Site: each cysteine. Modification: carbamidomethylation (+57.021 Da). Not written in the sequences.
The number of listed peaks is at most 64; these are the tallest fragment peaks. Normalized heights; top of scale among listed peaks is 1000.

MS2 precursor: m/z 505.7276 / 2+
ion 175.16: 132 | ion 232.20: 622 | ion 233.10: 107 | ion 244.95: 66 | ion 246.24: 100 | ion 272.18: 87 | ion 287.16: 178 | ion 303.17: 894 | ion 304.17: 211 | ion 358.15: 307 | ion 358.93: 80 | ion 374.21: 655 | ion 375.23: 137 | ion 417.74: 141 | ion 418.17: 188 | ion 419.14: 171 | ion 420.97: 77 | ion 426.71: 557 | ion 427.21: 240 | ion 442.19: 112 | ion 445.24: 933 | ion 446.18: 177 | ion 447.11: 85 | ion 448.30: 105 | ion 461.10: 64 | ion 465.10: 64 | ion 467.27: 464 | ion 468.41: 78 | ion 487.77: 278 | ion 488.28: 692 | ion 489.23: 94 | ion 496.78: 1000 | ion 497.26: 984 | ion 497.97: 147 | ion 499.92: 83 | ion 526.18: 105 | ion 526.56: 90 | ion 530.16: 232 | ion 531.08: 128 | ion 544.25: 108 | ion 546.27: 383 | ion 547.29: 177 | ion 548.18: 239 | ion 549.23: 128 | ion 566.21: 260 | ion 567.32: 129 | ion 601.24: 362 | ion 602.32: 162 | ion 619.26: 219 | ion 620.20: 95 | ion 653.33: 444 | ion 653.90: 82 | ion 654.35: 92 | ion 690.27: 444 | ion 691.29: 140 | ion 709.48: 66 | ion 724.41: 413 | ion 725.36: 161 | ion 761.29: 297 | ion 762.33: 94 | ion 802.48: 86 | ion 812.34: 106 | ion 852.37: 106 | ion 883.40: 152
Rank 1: EGDYTAAAGR, almost certain
Modifications: none
Calculated monoisotopic mass: 1009.4465 Da
Error: -5.8 ppm
Matched intensity: 45%
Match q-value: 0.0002
Species: Prymnesium parvum
Precursor neutral mass: 1009.441 Da
Stretches of unproven order: E1-D3
Fragment ions:
mz,ion
175.16,y1
232.20,y2
303.17,y3
374.21,y4
445.24,y5
546.27,y6
709.48,y7
465.10,b4
566.21,b5
548.18,b5-H2O
619.26,b6-H2O
690.27,b7-H2O
761.29,b8-H2O
496.78,precursor-H2O 2+
375.23,y4 M+1
446.18,y5 M+1
547.29,y6 M+1
567.32,b5 M+1
620.20,b6-H2O M+1
691.29,b7-H2O M+1
762.33,b8-H2O M+1

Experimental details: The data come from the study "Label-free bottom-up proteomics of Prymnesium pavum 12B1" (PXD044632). The biological material was derived from Prymnesium parvum. Experimental condition: strain: 12B1; material: lyophilized cell pellet; extract: tryptic peptides (urea/SDS lysate). The proteins were cleaved with trypsin. The instrument in this experiment was Orbitrap Fusion; ions were fragmented by CID. Low-resolution MS/MS; allow 0.5 m/z on fragment masses.